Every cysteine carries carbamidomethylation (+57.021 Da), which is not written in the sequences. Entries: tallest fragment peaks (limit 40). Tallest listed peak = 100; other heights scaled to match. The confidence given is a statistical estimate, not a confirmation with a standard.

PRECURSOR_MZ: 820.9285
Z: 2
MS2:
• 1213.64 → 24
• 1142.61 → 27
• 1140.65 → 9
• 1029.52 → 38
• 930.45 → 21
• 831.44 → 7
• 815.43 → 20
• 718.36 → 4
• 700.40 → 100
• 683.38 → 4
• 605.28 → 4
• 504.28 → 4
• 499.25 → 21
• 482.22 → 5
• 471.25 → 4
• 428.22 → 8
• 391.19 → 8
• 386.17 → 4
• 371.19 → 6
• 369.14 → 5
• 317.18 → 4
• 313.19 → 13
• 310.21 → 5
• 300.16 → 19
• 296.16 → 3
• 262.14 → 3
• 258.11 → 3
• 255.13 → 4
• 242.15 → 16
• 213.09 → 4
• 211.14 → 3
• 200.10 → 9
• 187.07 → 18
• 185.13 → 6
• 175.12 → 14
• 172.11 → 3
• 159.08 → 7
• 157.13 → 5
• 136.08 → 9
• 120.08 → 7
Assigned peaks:
175.12	y1 +R
391.19	y3 +SE
504.28	y4 +L
700.40	y6 +PV
815.43	y7 +D
930.45	y8 +D
1029.52	y9 +V
1142.61	y10 +I
1213.64	y11 +A
187.07	b2 +DA
300.16	b3 +L
428.22	b4 +Q
499.25	b5 +A
683.38	y6-NH3
482.22	b5-NH3
159.08	a2
157.13	AL-CO internal
172.11	QA-CO internal
185.13	AL internal
200.10	QA internal
213.09	DP internal
242.15	LQ internal
310.21	PVL internal
313.19	ALQ internal
Possible peptides: {"DALQAIVDDPVLSER": "confident, 99%"}
Modifications: none
Matched intensity: 84%
Observed mass: 1639.842 Da
Residues the ladder does not order: D1-A2, P10-V11, S13-E14

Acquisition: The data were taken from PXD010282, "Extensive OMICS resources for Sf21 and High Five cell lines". Species listed for the study: Spodoptera frugiperda and Trichoplusia ni. The sample: strain: Sf21; material: cells; extract: tryptic peptides, high pH reversed-phase prefractionated; method: MaxQuant Andromeda peak list, HCD FTMS. Digested with trypsin. Peaks come from MaxQuant's processed lists, in which most multiply charged fragments are given as 1+.